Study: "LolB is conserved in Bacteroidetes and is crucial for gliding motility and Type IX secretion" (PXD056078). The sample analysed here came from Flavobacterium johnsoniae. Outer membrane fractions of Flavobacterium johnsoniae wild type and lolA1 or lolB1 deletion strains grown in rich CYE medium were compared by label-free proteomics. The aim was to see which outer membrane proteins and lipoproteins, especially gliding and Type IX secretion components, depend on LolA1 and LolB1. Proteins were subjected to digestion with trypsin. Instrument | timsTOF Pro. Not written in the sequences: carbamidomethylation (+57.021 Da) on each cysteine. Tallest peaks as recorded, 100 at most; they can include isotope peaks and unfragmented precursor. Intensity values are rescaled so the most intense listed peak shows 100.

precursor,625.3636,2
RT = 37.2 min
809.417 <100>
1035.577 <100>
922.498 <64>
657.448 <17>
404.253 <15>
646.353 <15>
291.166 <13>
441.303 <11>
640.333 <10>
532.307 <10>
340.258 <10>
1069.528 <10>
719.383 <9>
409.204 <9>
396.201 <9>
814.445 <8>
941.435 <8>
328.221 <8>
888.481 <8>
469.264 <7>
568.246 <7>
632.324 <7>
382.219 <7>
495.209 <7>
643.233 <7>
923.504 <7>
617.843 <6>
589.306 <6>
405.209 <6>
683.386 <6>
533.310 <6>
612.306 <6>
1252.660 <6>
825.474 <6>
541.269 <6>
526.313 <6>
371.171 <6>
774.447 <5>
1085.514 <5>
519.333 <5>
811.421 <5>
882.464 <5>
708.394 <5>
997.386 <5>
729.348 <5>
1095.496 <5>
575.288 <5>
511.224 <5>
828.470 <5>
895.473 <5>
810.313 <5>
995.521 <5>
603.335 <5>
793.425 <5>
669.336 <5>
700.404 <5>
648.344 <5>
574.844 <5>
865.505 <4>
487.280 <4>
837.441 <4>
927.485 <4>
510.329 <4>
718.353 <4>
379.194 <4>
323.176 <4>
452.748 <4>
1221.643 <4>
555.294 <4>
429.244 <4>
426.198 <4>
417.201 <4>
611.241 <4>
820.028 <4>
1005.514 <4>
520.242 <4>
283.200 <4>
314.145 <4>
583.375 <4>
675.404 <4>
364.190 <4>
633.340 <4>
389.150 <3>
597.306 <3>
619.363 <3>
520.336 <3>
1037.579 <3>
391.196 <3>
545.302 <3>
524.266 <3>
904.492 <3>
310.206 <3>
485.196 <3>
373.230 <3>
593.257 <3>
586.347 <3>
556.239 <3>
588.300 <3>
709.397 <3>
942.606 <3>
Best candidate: TILLYNQLSGK 0.99
PTMs: none
Theoretical neutral mass: 1248.7078 Da
Precursor error: +3.9 ppm
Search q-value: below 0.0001
Protein match: 3-oxoacyl-(Acyl-carrier-protein) synthase (SAMN05444388_101860, A0A1M5HH87)
Protein positions: 348-358
Fragment matches:
809.417	y7
1035.577	y9
922.498	y8
404.253	y4
646.353	y6
291.166	y3
441.303	b4
532.307	y5
340.258	internal-ILL
396.201	y7-H2O++
328.221	b3
923.504	y8 13C
405.209	y7++
533.310	y5 13C
828.470	b7-H2O
700.404	b6-H2O
574.844	y10++
452.748	y8-H2O++
391.196	internal-LYN
904.492	y8-H2O
310.206	b3-H2O